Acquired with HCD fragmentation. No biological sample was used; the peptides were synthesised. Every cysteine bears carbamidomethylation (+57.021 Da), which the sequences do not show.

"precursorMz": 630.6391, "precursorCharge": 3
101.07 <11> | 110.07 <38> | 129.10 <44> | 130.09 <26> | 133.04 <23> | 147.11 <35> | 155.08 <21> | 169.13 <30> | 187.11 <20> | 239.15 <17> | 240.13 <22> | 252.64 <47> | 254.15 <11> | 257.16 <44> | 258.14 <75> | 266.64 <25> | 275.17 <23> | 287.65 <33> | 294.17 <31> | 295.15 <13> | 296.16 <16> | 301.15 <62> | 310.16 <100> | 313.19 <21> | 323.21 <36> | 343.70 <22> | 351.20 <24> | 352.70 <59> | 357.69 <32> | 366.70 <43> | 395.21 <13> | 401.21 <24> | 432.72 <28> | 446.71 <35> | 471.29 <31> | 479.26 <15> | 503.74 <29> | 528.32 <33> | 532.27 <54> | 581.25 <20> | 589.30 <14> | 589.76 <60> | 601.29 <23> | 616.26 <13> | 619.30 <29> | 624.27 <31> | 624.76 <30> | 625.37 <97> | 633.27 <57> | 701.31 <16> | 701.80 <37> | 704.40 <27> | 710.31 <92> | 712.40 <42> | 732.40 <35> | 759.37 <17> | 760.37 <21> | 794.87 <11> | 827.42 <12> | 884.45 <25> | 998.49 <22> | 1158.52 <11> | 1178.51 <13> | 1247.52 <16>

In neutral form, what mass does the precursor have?
1888.895 Da, from (m/z − 1.00728) × 3.

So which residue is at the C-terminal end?
K, lysine.

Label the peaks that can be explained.
- 147.11: y1 +K
- 275.17: y2 +Q
- 471.29: y4 +PV
- 528.32: y5 +G
- 625.37: y6 +P
- 313.19: y6++
- 712.40: y7 +S
- 827.42: y8 +D
- 884.45: y9 +G
- 998.49: y10 +N
- 1158.52: y11 +C
- 294.17: b2 +HR
- 395.21: b3 +T
- 532.27: b4 +H
- 266.64: b4++
- 619.30: b5 +S
- 310.16: b5++
- 732.40: b6 +L
- 366.70: b6++
- 446.71: b7++ +C
- 503.74: b8++ +N
- 1178.51: b10 +GD
- 589.76: b10++
- 633.27: b11++ +S
- 710.31: b13++ +PG
- 129.10: y1-H2O
- 130.09: y1-NH3
- 257.16: y2-H2O
- 258.14: y2-NH3
- 601.29: b5-H2O
- 301.15: b5-H2O++
- 357.69: b6-H2O++
- 581.25: b10-NH3++
- 624.27: b11-H2O++
- 624.76: b11-NH3++
- 701.31: b13-H2O++
- 701.80: b13-NH3++
- 704.40: a6
- 155.08: int. PG
- 254.15: int. GPV
- 351.20: int. PGPV
- 479.26: int. PGPVQ
- 101.07: Imm-Q
- 110.07: Imm-H
- 133.04: Imm-C(cam)

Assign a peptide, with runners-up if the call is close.
HRTHSLCNGDSPGPVQK
Probability: 0.99

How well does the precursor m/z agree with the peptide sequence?
The calculated m/z equals 630.6394; accordingly, the error equals -0.4 ppm.